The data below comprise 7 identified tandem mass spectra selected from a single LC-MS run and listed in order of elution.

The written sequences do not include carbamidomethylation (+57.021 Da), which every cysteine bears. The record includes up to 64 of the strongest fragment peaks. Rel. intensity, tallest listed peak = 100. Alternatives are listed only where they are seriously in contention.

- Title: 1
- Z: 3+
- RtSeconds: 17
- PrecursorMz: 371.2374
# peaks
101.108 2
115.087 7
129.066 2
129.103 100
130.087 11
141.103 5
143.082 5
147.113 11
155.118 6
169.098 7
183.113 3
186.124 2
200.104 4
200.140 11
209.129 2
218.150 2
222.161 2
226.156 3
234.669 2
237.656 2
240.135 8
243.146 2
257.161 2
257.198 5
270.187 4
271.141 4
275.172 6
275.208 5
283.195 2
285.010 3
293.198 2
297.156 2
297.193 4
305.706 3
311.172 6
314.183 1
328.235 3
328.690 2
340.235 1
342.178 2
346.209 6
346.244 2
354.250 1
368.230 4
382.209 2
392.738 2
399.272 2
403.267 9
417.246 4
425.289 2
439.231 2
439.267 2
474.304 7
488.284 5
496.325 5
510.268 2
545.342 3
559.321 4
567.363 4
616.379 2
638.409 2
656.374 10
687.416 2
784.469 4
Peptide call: AKKPAAAAGAKK
P(correct): 99%
Next best: nothing close
Annotated peaks: [(147.113, "y1"), (275.208, "y2"), (346.244, "y3"), (403.267, "y4"), (474.304, "y5"), (237.656, "y5++"), (545.342, "y6"), (616.379, "y7"), (687.416, "y8"), (784.469, "y9"), (392.738, "y9++"), (200.140, "b2"), (328.235, "b3"), (425.289, "b4"), (496.325, "b5"), (567.363, "b6"), (129.103, "y1-H2O"), (130.087, "y1-NH3"), (257.198, "y2-H2O"), (183.113, "b2-NH3"), (200.104, "int AAG"), (240.135, "int PAA"), (257.161, "int GAK"), (271.141, "int AAAG"), (297.193, "int KPA"), (311.172, "int PAAA"), (354.250, "int KKP"), (368.230, "int KPAA"), (382.209, "int PAAAA"), (439.231, "int PAAAAG"), (101.108, "imm. K")]

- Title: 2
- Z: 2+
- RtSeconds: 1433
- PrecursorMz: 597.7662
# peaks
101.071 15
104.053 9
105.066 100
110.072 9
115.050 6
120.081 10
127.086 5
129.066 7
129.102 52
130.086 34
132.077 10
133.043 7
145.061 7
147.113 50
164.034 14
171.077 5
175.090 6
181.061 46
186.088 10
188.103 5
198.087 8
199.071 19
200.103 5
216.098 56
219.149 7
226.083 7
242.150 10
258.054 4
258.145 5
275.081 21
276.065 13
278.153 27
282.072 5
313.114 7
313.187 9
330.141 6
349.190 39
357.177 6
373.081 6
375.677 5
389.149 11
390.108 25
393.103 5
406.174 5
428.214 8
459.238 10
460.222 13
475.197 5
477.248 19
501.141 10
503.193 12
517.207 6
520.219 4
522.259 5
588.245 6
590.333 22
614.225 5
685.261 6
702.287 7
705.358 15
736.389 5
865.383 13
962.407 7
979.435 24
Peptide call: SQNCDLQAMK
P(correct): 99%
Next best: nothing close
Annotated peaks: [(147.113, "y1"), (278.153, "y2"), (349.190, "y3"), (477.248, "y4"), (590.333, "y5"), (705.358, "y6"), (865.383, "y7"), (979.435, "y8"), (216.098, "b2"), (330.141, "b3"), (129.102, "y1-H2O"), (130.086, "y1-NH3"), (459.238, "y4-H2O"), (460.222, "y4-NH3"), (962.407, "y8-NH3"), (198.087, "b2-H2O"), (199.071, "b2-NH3"), (313.114, "b3-NH3"), (188.103, "a2"), (200.103, "int QA"), (242.150, "int LQ"), (275.081, "int NC"), (276.065, "int CD"), (313.187, "int LQA"), (357.177, "int DLQ"), (389.149, "int CDL"), (390.108, "int NCD"), (428.214, "int DLQA"), (503.193, "int NCDL"), (517.207, "int CDLQ"), (101.071, "imm. Q"), (104.053, "imm. M"), (133.043, "imm. C(cam)")]

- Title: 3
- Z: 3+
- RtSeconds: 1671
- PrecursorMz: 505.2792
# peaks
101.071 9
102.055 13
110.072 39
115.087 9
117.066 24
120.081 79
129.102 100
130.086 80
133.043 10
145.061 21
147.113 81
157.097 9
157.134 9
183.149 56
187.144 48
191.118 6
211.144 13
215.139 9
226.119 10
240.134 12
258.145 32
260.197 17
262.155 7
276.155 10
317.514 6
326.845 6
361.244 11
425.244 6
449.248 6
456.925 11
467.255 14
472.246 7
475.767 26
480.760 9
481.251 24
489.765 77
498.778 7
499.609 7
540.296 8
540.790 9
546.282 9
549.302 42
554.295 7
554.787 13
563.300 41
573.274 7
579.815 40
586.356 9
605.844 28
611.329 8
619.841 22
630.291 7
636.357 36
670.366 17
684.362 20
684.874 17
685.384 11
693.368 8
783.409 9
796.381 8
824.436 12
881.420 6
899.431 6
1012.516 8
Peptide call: EQRTRVAHFLEK
P(correct): 90%
Next best: nothing close
Annotated peaks: [(147.113, "y1"), (276.155, "y2"), (489.765, "b8++"), (563.300, "b9++"), (619.841, "b10++"), (684.362, "b11++"), (129.102, "y1-H2O"), (130.086, "y1-NH3"), (258.145, "y2-H2O"), (824.436, "b7-NH3"), (480.760, "b8-H2O++"), (481.251, "b8-NH3++"), (554.295, "b9-H2O++"), (554.787, "b9-NH3++"), (611.329, "b10-NH3++"), (102.055, "a1"), (499.609, "precursor-NH3+++"), (101.071, "imm. Q"), (110.072, "imm. H"), (120.081, "imm. F")]

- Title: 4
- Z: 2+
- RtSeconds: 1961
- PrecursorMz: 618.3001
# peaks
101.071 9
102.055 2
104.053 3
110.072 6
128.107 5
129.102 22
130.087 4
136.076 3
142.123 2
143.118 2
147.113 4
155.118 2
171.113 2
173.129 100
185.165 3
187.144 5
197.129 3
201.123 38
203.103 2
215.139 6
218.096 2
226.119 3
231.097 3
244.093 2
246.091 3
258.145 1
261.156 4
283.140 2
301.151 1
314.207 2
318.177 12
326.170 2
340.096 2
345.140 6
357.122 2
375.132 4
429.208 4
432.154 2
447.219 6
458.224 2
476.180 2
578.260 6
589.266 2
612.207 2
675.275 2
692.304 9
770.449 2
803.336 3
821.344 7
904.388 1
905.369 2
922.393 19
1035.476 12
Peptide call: TVITENMEGNK
P(correct): 99%
Next best: nothing close
Annotated peaks: [(147.113, "y1"), (261.156, "y2"), (318.177, "y3"), (447.219, "y4"), (578.260, "y5"), (692.304, "y6"), (821.344, "y7"), (922.393, "y8"), (1035.476, "y9"), (201.123, "b2"), (314.207, "b3"), (129.102, "y1-H2O"), (130.087, "y1-NH3"), (301.151, "y3-NH3"), (429.208, "y4-H2O"), (675.275, "y6-NH3"), (803.336, "y7-H2O"), (904.388, "y8-H2O"), (905.369, "y8-NH3"), (173.129, "a2"), (187.144, "int IT-CO"), (197.129, "int IT-H2O"), (203.103, "int TE-CO"), (215.139, "int IT"), (218.096, "int NM-CO"), (231.097, "int TE"), (244.093, "int EN"), (246.091, "int NM"), (345.140, "int TEN"), (357.122, "int ENM-H2O"), (375.132, "int ENM"), (432.154, "int NMEG"), (458.224, "int ITEN"), (476.180, "int TENM"), (102.055, "imm. E"), (104.053, "imm. M")]

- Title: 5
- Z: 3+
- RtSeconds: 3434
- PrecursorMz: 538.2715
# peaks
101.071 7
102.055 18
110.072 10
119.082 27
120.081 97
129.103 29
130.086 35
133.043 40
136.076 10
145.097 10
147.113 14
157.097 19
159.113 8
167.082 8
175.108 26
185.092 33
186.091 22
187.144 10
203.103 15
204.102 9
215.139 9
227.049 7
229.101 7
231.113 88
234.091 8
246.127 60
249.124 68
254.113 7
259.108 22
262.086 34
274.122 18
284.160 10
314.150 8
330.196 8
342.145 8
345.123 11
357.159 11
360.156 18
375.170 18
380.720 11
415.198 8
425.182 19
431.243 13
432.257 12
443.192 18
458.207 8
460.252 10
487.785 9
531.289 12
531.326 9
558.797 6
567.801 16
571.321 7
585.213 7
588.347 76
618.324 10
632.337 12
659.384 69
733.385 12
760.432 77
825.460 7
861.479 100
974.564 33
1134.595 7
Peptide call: EFTTCLTTAGVREK
P(correct): 99%
Next best: nothing close
Annotated peaks: [(147.113, "y1"), (432.257, "y3"), (531.326, "y4"), (588.347, "y5"), (659.384, "y6"), (330.196, "y6++"), (760.432, "y7"), (380.720, "y7++"), (861.479, "y8"), (431.243, "y8++"), (974.564, "y9"), (487.785, "y9++"), (1134.595, "y10"), (567.801, "y10++"), (618.324, "y11++"), (129.103, "y1-H2O"), (130.086, "y1-NH3"), (571.321, "y5-NH3"), (558.797, "y10-H2O++"), (259.108, "b2-H2O"), (360.156, "b3-H2O"), (102.055, "a1"), (249.124, "a2"), (157.097, "int GV"), (175.108, "int TT-CO"), (185.092, "int TT-H2O"), (187.144, "int LT-CO"), (203.103, "int TT"), (215.139, "int LT"), (234.091, "int TC-CO"), (246.127, "int CL-CO"), (262.086, "int TC"), (274.122, "int CL"), (357.159, "int TCL-H2O"), (375.170, "int TCL"), (120.081, "imm. F"), (133.043, "imm. C(cam)")]

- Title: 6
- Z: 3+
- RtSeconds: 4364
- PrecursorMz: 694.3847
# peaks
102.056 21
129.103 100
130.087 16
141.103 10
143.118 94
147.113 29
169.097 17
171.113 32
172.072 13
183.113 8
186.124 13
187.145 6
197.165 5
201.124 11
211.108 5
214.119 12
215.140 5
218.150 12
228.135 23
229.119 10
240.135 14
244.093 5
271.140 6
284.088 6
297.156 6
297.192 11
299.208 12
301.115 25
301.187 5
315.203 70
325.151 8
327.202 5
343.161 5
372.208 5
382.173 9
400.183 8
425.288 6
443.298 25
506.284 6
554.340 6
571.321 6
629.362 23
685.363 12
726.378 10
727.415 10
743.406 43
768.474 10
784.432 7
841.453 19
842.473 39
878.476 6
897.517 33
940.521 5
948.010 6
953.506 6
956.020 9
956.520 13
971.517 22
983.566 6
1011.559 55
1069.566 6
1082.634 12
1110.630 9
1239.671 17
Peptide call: GLGVARTLENVEVNGEKPAK
P(correct): 99%
Next best: nothing close
Annotated peaks: [(147.113, "y1"), (218.150, "y2"), (315.203, "y3"), (443.298, "y4"), (629.362, "y6"), (743.406, "y7"), (372.208, "y7++"), (842.473, "y8"), (971.517, "y9"), (956.020, "y18++"), (171.113, "b2"), (228.135, "b3"), (327.202, "b4"), (554.340, "b6"), (768.474, "b8"), (897.517, "b9"), (1011.559, "b10"), (506.284, "b10++"), (1110.630, "b11"), (1239.671, "b12"), (129.103, "y1-H2O"), (130.087, "y1-NH3"), (201.124, "y2-NH3"), (297.192, "y3-H2O"), (425.288, "y4-H2O"), (726.378, "y7-NH3"), (953.506, "y9-H2O"), (143.118, "a2"), (299.208, "a4"), (983.566, "a10"), (1082.634, "a11"), (141.103, "int PA-CO"), (169.097, "int PA"), (172.072, "int NG"), (186.124, "int NV-CO"), (187.145, "int TL-CO"), (211.108, "int VE-H2O"), (214.119, "int NV"), (215.140, "int TL"), (229.119, "int VE"), (244.093, "int EN"), (271.140, "int VNG"), (301.115, "int NGE"), (325.151, "int ENV-H2O"), (343.161, "int ENV"), (400.183, "int EVNG"), (102.056, "imm. E"), (956.520, "y18++ M+1")]

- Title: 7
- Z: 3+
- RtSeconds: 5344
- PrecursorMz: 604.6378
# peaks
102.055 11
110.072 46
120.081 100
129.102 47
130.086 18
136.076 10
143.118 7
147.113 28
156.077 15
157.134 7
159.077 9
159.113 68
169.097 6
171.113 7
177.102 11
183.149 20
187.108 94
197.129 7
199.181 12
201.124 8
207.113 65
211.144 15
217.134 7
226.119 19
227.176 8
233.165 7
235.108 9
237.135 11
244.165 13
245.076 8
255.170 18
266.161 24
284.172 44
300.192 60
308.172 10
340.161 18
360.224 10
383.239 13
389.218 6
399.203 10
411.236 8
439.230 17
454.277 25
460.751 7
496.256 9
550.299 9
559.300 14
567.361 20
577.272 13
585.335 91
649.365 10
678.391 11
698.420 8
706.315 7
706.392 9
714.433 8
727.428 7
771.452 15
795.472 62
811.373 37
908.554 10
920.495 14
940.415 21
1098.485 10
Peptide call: SFFRASDETGFIAVHK
P(correct): 90%
Next best: nothing close
Annotated peaks: [(147.113, "y1"), (284.172, "y2"), (383.239, "y3"), (454.277, "y4"), (567.361, "y5"), (714.433, "y6"), (771.452, "y7"), (235.108, "b2"), (811.373, "b7"), (940.415, "b8"), (1098.485, "b10"), (129.102, "y1-H2O"), (130.086, "y1-NH3"), (266.161, "y2-H2O"), (340.161, "b6-NH3++"), (207.113, "a2"), (308.172, "int AVH"), (389.218, "int GFIA"), (102.055, "imm. E"), (110.072, "imm. H"), (120.081, "imm. F")]
Looks chimeric with: SVILPLPQNVK, charge 2, m/z 604.37; its peaks: b2 187.108, b3 300.192, y3 360.224, y5 585.335, y6 698.420, y7 795.472, y8 908.554

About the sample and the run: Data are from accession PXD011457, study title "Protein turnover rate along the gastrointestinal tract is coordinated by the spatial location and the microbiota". The sample under study is from Mus musculus. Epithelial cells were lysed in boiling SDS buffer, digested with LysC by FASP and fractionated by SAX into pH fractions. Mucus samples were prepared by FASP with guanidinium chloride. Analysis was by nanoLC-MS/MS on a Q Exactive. Recorded for this sample: fraction: SAX fraction pH 11. The technique used to fragment the peptides was HCD.